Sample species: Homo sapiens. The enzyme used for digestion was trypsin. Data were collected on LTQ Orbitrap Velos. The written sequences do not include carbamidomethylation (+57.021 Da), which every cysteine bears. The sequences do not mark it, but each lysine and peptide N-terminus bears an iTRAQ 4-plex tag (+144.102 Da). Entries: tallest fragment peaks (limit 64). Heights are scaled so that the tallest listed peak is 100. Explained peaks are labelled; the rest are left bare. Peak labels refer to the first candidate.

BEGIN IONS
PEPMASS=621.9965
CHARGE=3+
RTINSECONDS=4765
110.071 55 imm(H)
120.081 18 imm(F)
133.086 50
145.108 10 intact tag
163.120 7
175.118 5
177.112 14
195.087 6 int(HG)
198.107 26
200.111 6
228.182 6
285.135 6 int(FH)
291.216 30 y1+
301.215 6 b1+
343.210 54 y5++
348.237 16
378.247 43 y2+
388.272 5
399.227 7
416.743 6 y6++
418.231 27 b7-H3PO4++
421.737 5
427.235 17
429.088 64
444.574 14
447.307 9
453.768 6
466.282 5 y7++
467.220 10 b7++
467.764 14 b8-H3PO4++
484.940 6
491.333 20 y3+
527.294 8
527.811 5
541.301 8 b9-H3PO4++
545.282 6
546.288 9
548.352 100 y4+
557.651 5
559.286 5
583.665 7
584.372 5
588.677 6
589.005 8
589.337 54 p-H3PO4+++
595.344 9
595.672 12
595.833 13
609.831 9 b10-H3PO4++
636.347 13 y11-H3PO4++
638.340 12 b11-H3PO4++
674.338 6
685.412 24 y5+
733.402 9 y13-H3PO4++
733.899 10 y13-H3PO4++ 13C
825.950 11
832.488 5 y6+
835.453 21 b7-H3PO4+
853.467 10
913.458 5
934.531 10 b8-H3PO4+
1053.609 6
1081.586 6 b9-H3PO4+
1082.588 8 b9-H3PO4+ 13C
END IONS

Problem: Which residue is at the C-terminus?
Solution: That is lysine (K).

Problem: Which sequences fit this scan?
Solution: {"RPPS(+79.97)VGDVFHGISK": "very high"}

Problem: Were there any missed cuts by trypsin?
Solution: No, none.

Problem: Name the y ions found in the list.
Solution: y1, y2, y3, y4, y5, y6 and y7.

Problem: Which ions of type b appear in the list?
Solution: b1 and b7.

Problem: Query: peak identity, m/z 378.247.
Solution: The ion y2+ gives the peak at m/z 378.247; it corresponds to the last 2 residues (SK), charge 1+.